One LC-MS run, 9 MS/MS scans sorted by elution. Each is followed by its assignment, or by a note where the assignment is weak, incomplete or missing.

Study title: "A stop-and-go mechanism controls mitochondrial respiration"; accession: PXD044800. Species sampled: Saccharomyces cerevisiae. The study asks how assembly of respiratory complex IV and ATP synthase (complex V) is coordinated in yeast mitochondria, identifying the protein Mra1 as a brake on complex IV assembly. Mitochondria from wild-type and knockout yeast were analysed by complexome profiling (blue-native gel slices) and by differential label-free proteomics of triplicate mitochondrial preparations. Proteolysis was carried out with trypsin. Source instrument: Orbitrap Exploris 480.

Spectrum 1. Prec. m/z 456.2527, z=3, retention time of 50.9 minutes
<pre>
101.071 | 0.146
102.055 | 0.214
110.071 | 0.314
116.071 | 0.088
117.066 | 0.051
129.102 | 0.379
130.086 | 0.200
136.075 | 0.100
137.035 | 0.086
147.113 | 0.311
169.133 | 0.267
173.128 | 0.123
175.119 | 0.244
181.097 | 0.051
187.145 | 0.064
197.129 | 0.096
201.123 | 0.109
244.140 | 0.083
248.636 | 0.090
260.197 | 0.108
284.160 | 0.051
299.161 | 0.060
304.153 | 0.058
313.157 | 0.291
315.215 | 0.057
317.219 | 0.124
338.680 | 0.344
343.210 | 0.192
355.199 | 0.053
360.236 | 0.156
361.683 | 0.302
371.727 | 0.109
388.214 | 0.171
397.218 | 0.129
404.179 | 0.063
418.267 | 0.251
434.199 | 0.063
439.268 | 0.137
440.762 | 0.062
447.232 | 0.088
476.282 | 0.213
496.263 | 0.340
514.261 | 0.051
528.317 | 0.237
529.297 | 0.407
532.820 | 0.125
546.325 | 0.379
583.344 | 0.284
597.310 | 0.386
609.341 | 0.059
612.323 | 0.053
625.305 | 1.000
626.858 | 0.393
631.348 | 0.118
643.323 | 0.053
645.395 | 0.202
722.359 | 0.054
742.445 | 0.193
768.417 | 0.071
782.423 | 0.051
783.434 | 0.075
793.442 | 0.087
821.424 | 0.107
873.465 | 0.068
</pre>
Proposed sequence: RSVH[Oxidation]EPVQTGLK, probable
Explained intensity: 64%; Backbone bonds with an ion: 10 of 11; Protein's organism: Saccharomyces cerevisiae
Fragment ions: y1+ 147.113, y2+ 260.197, y3+ 317.219, y4+ 418.267, y5+ 546.325, y6+ 645.395, y7+ 742.445, y7++ 371.727, b2+ 244.140, b3+ 343.210, b4+ 496.263, b4++ 248.636, b5+ 625.305, b5++ 313.157, b6+ 722.359, b6++ 361.683, b7+ 821.424, y1-H2O+ 129.102, y1-NH3+ 130.086, y4-NH3++ 201.123, y5-H2O+ 528.317, y5-NH3+ 529.297, y11-NH3++ 597.310, b5-H2O++ 304.153, a3+ 315.215, int. PV-CO 169.133, int. PV 197.129, immonium Q 101.071, immonium E 102.055, immonium H 110.071

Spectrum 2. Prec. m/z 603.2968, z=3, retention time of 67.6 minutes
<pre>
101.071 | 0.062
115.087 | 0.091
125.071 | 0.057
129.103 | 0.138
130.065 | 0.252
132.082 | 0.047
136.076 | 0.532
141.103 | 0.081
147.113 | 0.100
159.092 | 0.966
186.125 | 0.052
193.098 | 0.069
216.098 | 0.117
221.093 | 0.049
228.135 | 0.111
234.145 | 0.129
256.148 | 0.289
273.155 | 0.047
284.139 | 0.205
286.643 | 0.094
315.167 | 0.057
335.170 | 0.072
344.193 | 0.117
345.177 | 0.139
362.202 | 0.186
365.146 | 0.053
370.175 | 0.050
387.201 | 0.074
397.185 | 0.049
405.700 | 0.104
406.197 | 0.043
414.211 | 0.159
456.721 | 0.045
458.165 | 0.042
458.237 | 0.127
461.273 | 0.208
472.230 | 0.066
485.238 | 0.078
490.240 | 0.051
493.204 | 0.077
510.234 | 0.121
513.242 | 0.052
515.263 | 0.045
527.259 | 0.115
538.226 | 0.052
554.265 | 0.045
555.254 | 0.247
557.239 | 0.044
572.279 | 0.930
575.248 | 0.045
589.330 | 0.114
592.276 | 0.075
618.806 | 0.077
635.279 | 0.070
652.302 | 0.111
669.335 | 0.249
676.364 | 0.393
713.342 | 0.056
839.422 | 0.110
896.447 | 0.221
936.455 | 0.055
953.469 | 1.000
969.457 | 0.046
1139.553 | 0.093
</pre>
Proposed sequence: SK[Carbamidomethyl]NANPWGGYSQVQSK, likely; else [Carbamidomethyl]-SKNANPWGGYSQVQSK, unlikely
The fragments leave the site open.
Fragment ions for the first candidate: y1+ 147.113, y2+ 234.145, y3+ 362.202, y4+ 461.273, y5+ 589.330, y6+ 676.364, y7+ 839.422, y8+ 896.447, y9+ 953.469, y10+ 1139.553, y11++ 618.806, b2+ 273.155, b3+ 387.201, b4+ 458.237, b5+ 572.279, b5++ 286.643, b6+ 669.335, b6++ 335.170, b8++ 456.721, b9+ 969.457, y1-H2O+ 129.103, y3-H2O+ 344.193, y3-NH3+ 345.177, y9-NH3+ 936.455, b3-NH3+ 370.175, b5-H2O+ 554.265, b5-NH3+ 555.254, b6-NH3+ 652.302, int. GY-CO 193.098, int. SQ 216.098, int. GY 221.093, int. QV 228.135, int. PW 284.139, int. SQV 315.167, int. GGYS 365.146, int. NANP 397.185, immonium Q 101.071, immonium Y 136.076, immonium W 159.092

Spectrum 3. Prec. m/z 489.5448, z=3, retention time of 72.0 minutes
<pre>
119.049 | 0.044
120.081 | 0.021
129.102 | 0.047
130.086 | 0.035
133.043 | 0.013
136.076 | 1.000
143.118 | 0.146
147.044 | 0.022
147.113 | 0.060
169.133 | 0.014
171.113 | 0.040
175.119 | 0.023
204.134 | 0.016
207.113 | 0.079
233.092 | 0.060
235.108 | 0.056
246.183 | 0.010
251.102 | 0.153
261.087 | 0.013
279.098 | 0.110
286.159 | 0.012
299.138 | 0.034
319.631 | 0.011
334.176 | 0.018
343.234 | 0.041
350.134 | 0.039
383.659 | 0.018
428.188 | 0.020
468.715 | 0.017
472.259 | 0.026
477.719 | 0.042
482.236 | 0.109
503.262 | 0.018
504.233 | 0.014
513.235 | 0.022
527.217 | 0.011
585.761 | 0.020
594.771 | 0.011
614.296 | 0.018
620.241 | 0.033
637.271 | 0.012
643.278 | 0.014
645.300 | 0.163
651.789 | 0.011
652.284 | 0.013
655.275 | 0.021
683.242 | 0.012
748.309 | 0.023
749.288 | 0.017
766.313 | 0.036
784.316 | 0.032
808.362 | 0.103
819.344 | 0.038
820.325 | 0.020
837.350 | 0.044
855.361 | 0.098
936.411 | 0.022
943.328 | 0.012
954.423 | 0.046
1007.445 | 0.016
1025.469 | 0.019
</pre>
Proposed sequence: YDYAVAEQC[Carbamidomethyl]PVK and an aluminium ion in place of three protons (+23.958 Da), position not fixed by the fragments, probable
Protein's organism: Saccharomyces cerevisiae
Fragment ions: y1+ 147.113, y2+ 246.183, y3+ 343.234, y4+ 503.262, y6+ 784.316, y7+ 855.361, y7++ 428.188, y8+ 954.423, y8++ 477.719, y9+ 1025.469, y9++ 513.235, y10++ 594.771, y11++ 652.284, b2+ 279.098, y1-H2O+ 129.102, y1-NH3+ 130.086, y5-NH3+ 614.296, y6-H2O+ 766.313, y6-H2O++ 383.659, y7-H2O+ 837.350, y8-H2O+ 936.411, y8-H2O++ 468.715, y9-H2O+ 1007.445, y9-H2O++ 504.233, y10-H2O++ 585.761, y11-H2O++ 643.278, b2-H2O+ 261.087, a2+ 251.102, int. AV-CO 143.118, int. AV 171.113, int. YA-CO 207.113, int. YA 235.108, int. YAV 334.176, int. DYA 350.134, immonium C(cam) 133.043, immonium Y 136.076

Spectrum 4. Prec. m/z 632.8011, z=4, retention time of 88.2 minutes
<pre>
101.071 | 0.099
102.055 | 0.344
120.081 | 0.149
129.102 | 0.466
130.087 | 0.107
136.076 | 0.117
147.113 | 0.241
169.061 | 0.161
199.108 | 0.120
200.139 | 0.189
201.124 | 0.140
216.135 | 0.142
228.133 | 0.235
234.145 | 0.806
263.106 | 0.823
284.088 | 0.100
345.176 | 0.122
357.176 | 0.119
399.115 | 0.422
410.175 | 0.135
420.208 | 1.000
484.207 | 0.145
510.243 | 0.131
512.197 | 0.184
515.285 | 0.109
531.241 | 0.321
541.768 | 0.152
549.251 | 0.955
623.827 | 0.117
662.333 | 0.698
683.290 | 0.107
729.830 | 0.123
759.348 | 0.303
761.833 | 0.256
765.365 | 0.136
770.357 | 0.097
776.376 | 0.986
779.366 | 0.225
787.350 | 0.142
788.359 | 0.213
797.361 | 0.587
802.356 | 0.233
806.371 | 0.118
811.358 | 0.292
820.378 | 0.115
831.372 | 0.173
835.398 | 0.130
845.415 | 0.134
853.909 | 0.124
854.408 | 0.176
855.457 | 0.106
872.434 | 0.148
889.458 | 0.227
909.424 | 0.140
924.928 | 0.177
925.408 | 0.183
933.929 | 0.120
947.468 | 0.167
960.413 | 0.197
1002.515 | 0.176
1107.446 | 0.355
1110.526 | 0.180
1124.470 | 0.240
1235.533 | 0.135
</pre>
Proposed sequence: EGN[Deamidated]DLYREM[Oxidation]KETGVINLEGESK, probable
Explained intensity: 64%; Backbone bonds with an ion: 7 of 21; Protein's organism: Saccharomyces cerevisiae
Fragment ions: y1+ 147.113, y2+ 234.145, y4+ 420.208, y5+ 549.251, y6+ 662.333, y7+ 776.376, y8+ 889.458, b16++ 933.929, y1-H2O+ 129.102, y1-NH3+ 130.087, y2-H2O+ 216.135, y3-H2O+ 345.176, y5-H2O+ 531.241, y7-NH3+ 759.348, y8-NH3+ 872.434, b2-H2O+ 169.061, b3-H2O+ 284.088, b4-H2O+ 399.115, b5-H2O+ 512.197, b8-H2O+ 960.413, b9-H2O+ 1107.446, b10-H2O+ 1235.533, b11-NH3++ 683.290, b13-H2O++ 761.833, b14-H2O++ 811.358, b16-H2O++ 924.928, b16-NH3++ 925.408, a1+ 102.055, int. IN-CO 200.139, int. IN 228.133, int. NLE 357.176, immonium Y 136.076

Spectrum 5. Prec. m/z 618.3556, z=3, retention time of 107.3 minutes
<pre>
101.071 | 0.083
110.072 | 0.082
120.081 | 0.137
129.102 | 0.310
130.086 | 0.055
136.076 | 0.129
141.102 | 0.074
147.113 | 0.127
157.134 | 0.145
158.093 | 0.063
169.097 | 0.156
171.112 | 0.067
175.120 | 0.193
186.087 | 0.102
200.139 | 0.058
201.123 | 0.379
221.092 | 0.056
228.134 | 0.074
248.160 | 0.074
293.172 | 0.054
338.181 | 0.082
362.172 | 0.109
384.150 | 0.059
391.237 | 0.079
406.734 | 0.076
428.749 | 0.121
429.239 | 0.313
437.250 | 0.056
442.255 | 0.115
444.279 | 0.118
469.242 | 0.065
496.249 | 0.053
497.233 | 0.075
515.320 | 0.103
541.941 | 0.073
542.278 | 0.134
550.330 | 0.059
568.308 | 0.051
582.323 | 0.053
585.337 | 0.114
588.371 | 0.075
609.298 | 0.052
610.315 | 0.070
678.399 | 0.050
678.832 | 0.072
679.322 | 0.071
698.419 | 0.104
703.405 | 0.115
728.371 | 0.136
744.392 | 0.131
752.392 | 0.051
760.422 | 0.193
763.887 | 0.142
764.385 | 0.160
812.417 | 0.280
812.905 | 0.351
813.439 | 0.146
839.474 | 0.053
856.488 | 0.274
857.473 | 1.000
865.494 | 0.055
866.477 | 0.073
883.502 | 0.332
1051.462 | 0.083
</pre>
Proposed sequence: AKANSIINAIPGN[Deamidated]NILTK, probable; else AKANSIINAIPGNN[Deamidated]ILTK, unlikely
The fragments leave the site open.
Explained intensity: 42%; Backbone bonds with an ion: 11 of 17; Protein's organism: Saccharomyces cerevisiae
Fragment ions for the first candidate: y1+ 147.113, y2+ 248.160, y5+ 588.371, y6+ 703.405, y7+ 760.422, y8+ 857.473, y8++ 429.239, b2+ 200.139, b6+ 585.337, b6++ 293.172, b7+ 698.419, b8++ 406.734, b9+ 883.502, b9++ 442.255, y1-H2O+ 129.102, y1-NH3+ 130.086, y8-H2O+ 839.474, b6-NH3+ 568.308, b9-H2O+ 865.494, b9-NH3+ 866.477, int. PGN[Deamidated]N 384.150, int. PGN[Deamidated]NI 497.233, int. PGN[Deamidated]NIL 610.315

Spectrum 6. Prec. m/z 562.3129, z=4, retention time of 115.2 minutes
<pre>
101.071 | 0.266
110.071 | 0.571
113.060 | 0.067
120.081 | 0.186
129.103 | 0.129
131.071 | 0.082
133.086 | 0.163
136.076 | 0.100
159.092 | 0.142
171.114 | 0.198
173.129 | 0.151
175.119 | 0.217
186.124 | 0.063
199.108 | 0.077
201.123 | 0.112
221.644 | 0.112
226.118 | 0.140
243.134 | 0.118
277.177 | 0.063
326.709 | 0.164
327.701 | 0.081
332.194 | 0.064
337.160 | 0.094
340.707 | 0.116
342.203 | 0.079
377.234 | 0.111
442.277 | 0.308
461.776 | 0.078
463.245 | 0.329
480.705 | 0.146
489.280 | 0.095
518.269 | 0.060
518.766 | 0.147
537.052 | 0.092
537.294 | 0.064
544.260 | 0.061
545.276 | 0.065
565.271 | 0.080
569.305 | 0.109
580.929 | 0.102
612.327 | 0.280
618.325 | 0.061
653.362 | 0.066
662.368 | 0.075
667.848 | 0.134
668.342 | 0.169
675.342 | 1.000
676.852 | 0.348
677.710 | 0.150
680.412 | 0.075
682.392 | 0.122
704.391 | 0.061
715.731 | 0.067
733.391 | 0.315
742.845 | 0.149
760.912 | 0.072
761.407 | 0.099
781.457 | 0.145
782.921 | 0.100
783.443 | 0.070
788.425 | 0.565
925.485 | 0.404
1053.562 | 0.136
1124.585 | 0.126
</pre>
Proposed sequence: TPQGK[Carbamidomethyl]LVLEVAQHLGENTVR, likely
Fragment ions: y1+ 175.119, y4+ 489.280, y5+ 618.325, y6+ 675.342, y7+ 788.425, y8+ 925.485, y8++ 463.245, y10+ 1124.585, y11++ 612.327, y12++ 676.852, y13++ 733.391, y14++ 782.921, y19+++ 715.731, y19++++ 537.052, b2+ 199.108, b5+ 569.305, b6+ 682.392, b7+ 781.457, y9-H2O++ 518.269, y9-NH3++ 518.766, y12-H2O++ 667.848, y12-NH3++ 668.342, a2+ 171.114, int. TV-CO 173.129, int. TV 201.123, int. PQ 226.118, int. LE 243.134, int. AQH 337.160, int. VLE 342.203, int. PQGK[Carbamidomethyl]LV 680.412, immonium Q 101.071, immonium H 110.071

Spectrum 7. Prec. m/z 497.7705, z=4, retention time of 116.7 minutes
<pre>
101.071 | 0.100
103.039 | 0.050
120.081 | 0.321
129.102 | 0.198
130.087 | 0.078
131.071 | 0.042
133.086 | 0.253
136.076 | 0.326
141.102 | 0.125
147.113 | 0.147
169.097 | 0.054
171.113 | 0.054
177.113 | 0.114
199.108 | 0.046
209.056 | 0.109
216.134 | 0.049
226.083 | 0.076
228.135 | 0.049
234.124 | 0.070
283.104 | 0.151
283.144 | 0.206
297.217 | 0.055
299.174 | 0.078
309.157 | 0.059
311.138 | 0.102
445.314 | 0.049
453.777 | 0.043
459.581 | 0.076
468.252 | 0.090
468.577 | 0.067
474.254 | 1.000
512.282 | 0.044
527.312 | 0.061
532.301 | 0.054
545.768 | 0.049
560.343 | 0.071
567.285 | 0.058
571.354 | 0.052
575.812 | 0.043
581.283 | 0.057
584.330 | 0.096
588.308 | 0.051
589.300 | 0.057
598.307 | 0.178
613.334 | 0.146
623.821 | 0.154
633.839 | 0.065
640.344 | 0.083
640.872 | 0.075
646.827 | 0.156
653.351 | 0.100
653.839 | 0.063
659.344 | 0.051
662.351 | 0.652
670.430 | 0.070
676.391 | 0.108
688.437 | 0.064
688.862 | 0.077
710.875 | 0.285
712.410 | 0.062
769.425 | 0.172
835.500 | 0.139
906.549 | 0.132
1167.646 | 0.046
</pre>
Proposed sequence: YFPTQALNFAFKDK[Carbamidomethyl]IK, likely
Fragment ions: y1+ 147.113, y3+ 445.314, y4+ 560.343, y5+ 688.437, y6+ 835.500, y7+ 906.549, y7++ 453.777, y8++ 527.312, y9+ 1167.646, y9++ 584.330, y10++ 640.872, y11++ 676.391, b2+ 311.138, y1-H2O+ 129.102, y1-NH3+ 130.087, y5-H2O+ 670.430, y9-NH3++ 575.812, a2+ 283.144, int. ALN 299.174, immonium Q 101.071, immonium F 120.081, immonium Y 136.076

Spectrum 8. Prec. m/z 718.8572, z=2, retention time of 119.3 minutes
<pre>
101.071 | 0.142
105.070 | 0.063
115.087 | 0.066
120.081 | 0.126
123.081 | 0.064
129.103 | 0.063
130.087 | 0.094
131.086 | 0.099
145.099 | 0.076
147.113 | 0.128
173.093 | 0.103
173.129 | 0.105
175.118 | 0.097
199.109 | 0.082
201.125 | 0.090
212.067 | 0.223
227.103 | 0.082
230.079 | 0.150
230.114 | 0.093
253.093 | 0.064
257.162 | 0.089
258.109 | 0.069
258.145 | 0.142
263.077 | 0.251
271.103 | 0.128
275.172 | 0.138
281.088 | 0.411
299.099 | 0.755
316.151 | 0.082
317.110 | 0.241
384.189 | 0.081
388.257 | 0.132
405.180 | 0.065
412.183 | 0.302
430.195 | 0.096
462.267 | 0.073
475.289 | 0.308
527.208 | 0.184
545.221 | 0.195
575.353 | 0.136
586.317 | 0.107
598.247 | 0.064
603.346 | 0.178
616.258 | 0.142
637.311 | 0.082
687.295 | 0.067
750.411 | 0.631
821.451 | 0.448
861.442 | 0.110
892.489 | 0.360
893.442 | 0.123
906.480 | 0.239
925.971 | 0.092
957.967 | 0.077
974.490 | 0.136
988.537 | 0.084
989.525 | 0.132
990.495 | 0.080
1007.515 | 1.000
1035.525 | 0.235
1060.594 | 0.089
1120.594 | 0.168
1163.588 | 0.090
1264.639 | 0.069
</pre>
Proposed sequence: [Formyl]-NSSIDAAFQSLQK, probable
Explained intensity: 67%; Backbone bonds with an ion: 11 of 12; Protein's organism: Saccharomyces cerevisiae
Fragment ions: y1+ 147.113, y2+ 275.172, y3+ 388.257, y4+ 475.289, y5+ 603.346, y6+ 750.411, y7+ 821.451, y8+ 892.489, y9+ 1007.515, y10+ 1120.594, b2+ 230.079, b3+ 317.110, b4+ 430.195, b5+ 545.221, b6+ 616.258, b7+ 687.295, y1-H2O+ 129.103, y1-NH3+ 130.087, y2-H2O+ 257.162, y2-NH3+ 258.145, y5-NH3+ 586.317, y9-NH3+ 990.495, b2-H2O+ 212.067, b3-H2O+ 299.099, b4-H2O+ 412.183, b5-H2O+ 527.208, b6-H2O+ 598.247, int. SI-CO 173.129, int. SI 201.125, int. DAA 258.109, int. SID 316.151, int. DAAF 405.180, immonium Q 101.071, immonium F 120.081

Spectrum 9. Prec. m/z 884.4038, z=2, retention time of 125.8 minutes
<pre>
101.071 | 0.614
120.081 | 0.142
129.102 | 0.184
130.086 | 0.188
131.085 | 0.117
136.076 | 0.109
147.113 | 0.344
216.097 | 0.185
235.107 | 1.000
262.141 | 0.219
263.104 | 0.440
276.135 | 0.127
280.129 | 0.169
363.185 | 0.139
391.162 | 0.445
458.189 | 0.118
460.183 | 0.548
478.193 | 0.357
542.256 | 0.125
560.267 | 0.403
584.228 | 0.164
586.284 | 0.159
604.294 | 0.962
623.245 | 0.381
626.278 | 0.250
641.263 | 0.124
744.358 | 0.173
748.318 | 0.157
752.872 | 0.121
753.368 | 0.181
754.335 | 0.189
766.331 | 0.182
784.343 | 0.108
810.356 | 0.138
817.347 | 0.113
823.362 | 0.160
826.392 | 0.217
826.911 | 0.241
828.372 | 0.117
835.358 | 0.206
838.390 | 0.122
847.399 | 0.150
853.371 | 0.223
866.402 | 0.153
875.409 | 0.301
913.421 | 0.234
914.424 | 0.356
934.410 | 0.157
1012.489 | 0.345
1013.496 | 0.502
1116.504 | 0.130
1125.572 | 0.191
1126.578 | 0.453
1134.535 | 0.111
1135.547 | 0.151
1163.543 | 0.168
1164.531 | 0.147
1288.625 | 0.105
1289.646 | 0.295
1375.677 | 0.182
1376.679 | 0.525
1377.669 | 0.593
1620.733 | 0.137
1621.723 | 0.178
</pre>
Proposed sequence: no reliable match